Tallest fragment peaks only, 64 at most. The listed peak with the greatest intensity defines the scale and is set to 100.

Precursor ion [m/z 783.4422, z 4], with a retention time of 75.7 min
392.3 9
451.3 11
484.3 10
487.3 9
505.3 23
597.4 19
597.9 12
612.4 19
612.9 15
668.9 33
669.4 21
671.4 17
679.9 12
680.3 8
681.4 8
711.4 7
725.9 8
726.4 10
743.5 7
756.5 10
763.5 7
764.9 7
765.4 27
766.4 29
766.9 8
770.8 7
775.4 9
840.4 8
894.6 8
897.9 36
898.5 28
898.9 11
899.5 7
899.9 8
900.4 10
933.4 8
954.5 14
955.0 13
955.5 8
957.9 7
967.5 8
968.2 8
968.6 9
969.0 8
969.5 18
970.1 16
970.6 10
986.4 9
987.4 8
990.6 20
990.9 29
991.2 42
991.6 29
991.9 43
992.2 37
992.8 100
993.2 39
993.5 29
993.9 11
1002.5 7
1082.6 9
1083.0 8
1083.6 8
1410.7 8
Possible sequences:
* [TMTpro]-ETK[TMTpro]PEPMEEDLPENK[TMTpro]K[TMTpro] (confidence 99%)
Mods: a TMTpro tag on the N-terminus, a TMTpro tag on K3, a TMTpro tag on K15 and a TMTpro tag on K16
Monoisotopic mass: 3129.7374 Da
Error: +0.7 ppm
Intensity explained: 20%
Cleavages seen: 7 of 15
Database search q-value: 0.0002
Protein match: Stress-induced-phosphoprotein 1 (STIP1, P31948)
Taxon: Homo sapiens
Measured neutral mass: 3129.740 Da
Stretches of unproven order: E1-K3, P4-E5, P6-M7, P12-K15
Fragment ions: 451.3 [y_1], 612.4 [y_5 2+], 668.9 [y_6 2+], 726.4 [y_7 2+], 969.5 [y_11 2+], 1082.6 [y_13 2+], 967.5 [b_3], 484.3 [b_3 2+], 597.4 [b_5 2+], 711.4 [b_7 2+], 840.4 [b_9 2+], 897.9 [b_10 2+], 954.5 [b_11 2+], 766.9 [b_8-H2O 2+]

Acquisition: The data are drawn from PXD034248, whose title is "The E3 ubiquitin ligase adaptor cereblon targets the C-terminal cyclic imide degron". The sample material stems from Homo sapiens. The digesting enzyme was trypsin. Method used for fragmentation: CID. Fragment masses are of low resolution, good to about 0.5 m/z.